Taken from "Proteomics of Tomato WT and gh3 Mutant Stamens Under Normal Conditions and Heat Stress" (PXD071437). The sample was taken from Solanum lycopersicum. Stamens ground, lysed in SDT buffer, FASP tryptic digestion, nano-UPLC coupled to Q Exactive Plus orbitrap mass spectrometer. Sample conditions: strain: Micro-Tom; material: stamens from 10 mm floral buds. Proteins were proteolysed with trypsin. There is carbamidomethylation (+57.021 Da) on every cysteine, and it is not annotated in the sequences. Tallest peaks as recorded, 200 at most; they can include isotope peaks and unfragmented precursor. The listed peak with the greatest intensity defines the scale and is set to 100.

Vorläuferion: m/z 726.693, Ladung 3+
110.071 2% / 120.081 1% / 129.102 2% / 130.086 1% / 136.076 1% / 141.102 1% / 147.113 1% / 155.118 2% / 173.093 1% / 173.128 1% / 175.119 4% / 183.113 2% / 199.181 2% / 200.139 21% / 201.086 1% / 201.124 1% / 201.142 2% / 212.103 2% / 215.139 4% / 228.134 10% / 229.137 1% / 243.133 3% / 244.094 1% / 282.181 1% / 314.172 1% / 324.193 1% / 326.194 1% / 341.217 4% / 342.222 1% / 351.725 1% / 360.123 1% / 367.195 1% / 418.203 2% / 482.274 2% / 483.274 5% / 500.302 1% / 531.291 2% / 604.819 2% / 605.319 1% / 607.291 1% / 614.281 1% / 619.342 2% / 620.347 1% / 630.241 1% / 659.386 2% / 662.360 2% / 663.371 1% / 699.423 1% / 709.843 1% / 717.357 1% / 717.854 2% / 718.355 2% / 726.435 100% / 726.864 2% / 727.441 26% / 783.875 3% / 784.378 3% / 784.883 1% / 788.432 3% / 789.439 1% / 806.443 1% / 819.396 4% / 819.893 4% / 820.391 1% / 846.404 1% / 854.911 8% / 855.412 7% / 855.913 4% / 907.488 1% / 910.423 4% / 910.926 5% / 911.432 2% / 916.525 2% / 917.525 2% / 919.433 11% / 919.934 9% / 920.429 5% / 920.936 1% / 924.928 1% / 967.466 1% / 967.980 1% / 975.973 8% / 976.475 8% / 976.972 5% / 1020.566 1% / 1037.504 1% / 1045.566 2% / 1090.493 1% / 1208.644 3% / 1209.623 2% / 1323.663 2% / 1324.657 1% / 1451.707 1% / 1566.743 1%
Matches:
1) NLIEAADQDYEKEKLNER 99%
Modifications: none
Explained intensity: 51%
Protein match: RuBisCO large subunit-binding protein subunit beta, chloroplastic (LOC101253117, A0A3Q7ECG0)
Protein's organism: Solanum lycopersicum
Explained peaks: y1 at 175.119; y3 at 418.203; y4 at 531.291; y5 at 659.386; y6 at 788.432; y7 at 916.525; y8 at 1045.566; y9 at 1208.644; y9^2+ at 604.819; y10 at 1323.663; y11 at 1451.707; y12 at 1566.743; y12^2+ at 783.875; y13^2+ at 819.396; y14^2+ at 854.911; y15^2+ at 919.433; y16^2+ at 975.973; b2 at 228.134; b3 at 341.217; y11-18^2+ at 717.357; y11-17^2+ at 717.854; y14-17^2+ at 846.404; y15-18^2+ at 910.423; y15-17^2+ at 910.926; y16-17^2+ at 967.466; b3-17 at 324.193; a2 at 200.139; internal-EA-28 at 173.093; internal-EA at 201.086; internal-IE-28 at 215.139; internal-IE at 243.133; internal-DQ at 244.094; internal-IEA at 314.172; immonium Y at 136.076; a2 iso1 at 201.142; b2 iso1 at 229.137; b3 iso1 at 342.222; y9^2+ iso1 at 605.319; y11-17^2+ iso1 at 718.355; y12^2+ iso1 at 784.378; y12^2+ iso2 at 784.883; y6 iso1 at 789.439; y13^2+ iso1 at 819.893; y13^2+ iso2 at 820.391; y14^2+ iso1 at 855.412; y14^2+ iso2 at 855.913; y15-17^2+ iso1 at 911.432; y7 iso1 at 917.525; y15^2+ iso1 at 919.934; y15^2+ iso2 at 920.429; y15^2+ iso3 at 920.936; y16^2+ iso1 at 976.475; y16^2+ iso2 at 976.972; y10 iso1 at 1324.657